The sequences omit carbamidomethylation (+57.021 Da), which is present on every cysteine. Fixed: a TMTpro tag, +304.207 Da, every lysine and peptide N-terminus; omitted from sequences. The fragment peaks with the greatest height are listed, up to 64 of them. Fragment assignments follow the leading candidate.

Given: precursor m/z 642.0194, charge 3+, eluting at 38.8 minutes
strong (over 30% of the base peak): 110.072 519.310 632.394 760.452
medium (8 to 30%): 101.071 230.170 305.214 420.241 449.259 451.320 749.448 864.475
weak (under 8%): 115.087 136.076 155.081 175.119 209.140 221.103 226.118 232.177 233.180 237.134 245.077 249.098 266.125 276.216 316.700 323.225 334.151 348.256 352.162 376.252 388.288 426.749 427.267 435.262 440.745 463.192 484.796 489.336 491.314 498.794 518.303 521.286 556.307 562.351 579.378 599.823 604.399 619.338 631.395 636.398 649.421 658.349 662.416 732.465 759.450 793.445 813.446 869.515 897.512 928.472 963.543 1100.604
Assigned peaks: 451.320 = y1 | 579.378 = y2 | 813.446 = y4 | 928.472 = y5 | 420.241 = b1 | 519.310 = b2 | 632.394 = b3 | 760.452 = b4 | 897.512 = b5 | 449.259 = b5^2+ | 498.794 = b6^2+ | 556.307 = b7^2+ | 599.823 = b8^2+ | 562.351 = y2-17 | 662.416 = y3-64 | 749.448 = y4-64 | 864.475 = y5-64 | 963.543 = y6-64 | 1100.604 = y7-64 | 440.745 = b5-17^2+ | 491.314 = a2 | 604.399 = a3 | 869.515 = a5 | 209.140 = internal-HV-28 | 237.134 = internal-HV | 266.125 = internal-QH | 352.162 = internal-HVD | 101.071 = imm Q | 110.072 = imm H | 305.214 = whole tag
Call: DVLQHVDSM[+15.9949]QK (very high, 99%)
Precursor error: -0.9 ppm | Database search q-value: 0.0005 | Protein match: Monoglyceride lipase (MGLL, Q99685) | Residues: 99-109 | Measured neutral mass: 1923.036 Da | Order not fixed by the main ion series: none

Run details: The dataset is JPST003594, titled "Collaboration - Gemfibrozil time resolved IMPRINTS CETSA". The specimen is from Homo sapiens. Conditions of this sample: strain: PC3; fraction: 8. Digestion of the proteins employed trypsin. The mass spectrometer used was Q Exactive, with HCD as the fragmentation method.